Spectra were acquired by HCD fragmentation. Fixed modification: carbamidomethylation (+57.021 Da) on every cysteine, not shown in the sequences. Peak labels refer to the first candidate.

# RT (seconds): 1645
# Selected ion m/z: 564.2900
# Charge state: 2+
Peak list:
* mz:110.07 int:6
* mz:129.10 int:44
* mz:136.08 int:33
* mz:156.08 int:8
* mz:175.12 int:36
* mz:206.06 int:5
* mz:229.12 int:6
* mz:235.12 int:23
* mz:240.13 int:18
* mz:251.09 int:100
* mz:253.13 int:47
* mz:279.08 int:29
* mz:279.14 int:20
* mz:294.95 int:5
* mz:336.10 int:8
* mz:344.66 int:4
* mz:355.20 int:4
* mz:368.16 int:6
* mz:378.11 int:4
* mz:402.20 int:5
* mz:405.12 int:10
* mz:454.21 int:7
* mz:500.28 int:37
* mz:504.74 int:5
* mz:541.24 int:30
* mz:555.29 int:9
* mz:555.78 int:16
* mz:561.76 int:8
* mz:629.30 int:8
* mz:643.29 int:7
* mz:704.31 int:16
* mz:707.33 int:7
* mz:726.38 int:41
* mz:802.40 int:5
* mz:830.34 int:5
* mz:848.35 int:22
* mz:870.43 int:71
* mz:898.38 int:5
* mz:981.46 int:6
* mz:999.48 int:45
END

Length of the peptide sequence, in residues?
Number of residues: 10.

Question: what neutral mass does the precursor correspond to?
Take the m/z, subtract 1.00728, multiply what remains by 2, and you get 1126.565 Da.

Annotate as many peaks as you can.
175.12 is y(1)+ | 500.28 is y(4)+ | 726.38 is y(6)+ | 870.43 is y(8)+ | 999.48 is y(9)+ | 402.20 is b(4)+ | 981.46 is y(9)-H2O+ | 240.13 is b(2)-H2O+ | 555.29 is precursor-H2O++ | 555.78 is precursor-NH3++

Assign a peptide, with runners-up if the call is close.
KEGSPEPLDR, 99%

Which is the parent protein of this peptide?
Leukocyte immunoglobulin-like receptor subfamily A member 6 (LILRA6, Q6PI73), residues 62 to 71; it is shared, with other genes numbering 1.

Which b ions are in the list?
b4.

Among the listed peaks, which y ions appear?
y1, y4, y6, y8 and y9.

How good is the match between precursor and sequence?
The mass error is +3.2 ppm, as the calculated m/z is 564.2882.